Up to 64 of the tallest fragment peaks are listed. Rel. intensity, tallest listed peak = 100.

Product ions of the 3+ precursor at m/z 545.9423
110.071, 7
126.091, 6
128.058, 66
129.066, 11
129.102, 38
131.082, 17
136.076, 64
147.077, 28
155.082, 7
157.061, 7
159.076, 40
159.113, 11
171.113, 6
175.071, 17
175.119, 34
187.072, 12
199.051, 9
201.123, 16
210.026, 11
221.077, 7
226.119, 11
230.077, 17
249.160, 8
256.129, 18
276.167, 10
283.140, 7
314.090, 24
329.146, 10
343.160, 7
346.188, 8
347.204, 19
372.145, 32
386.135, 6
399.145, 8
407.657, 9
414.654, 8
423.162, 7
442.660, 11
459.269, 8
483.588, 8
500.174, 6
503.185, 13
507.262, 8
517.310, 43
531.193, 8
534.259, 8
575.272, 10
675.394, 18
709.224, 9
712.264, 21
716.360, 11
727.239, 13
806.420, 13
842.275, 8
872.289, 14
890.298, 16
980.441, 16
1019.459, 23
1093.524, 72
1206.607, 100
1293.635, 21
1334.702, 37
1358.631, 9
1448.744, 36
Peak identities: 159.076 a_2, 175.119 y_1, 187.072 b_2, 346.188 y_5²⁺, 483.588 y_11³⁺, 575.272 y_4-NH3, 716.360 y_11-NH3²⁺, 980.441 y_7, 1093.524 y_8, 1206.607 y_9, 1334.702 y_10, 1448.744 y_11
Possible peptides:
#1 DANKLLC[+57.0215]EVC[+57.0215]TRR at M+1 (probable, 95%)
Molecular formula: C65H115N23O22S2
Monoisotopic mass: 1633.8028 Da
Matched intensity: 32%
Backbone bonds with an ion: 7 of 12
Order not shown by the fragments: D1-A2, C7-E8, V9-R12

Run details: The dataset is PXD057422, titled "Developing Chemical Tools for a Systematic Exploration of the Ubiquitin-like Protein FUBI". Organism of origin: Homo sapiens. Conditions of this sample: strain: HEK293T; material: cell lysate pulldown; extract: neutravidin affinity pulldown. The proteins underwent trypsin digestion. Instrument: Orbitrap Exploris 480. Note that fragments of known charge are reported as if singly charged.